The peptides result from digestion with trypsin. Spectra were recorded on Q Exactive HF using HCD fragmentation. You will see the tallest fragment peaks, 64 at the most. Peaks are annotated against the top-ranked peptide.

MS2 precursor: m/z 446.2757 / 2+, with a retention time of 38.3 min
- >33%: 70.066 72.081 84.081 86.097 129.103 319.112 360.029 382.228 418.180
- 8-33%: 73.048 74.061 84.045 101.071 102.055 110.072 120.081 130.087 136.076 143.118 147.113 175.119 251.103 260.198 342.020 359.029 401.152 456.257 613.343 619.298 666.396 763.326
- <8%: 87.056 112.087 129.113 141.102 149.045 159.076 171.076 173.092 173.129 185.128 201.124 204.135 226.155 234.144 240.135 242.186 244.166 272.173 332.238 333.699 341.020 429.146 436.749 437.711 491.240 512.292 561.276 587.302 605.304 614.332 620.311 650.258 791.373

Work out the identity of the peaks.
m/z 175.119: y1
m/z 456.257: y4
m/z 666.396: y6
m/z 333.699: y6++
m/z 382.228: y7++
m/z 226.155: b2
m/z 70.066: imm(P)
m/z 84.081: imm(K-NH3)
m/z 86.097: imm(L/I)
m/z 112.087: imm(R-NH3)
m/z 129.113: imm(R)

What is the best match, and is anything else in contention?
1) KPPLPPSR | 0.95

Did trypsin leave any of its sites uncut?
It has none.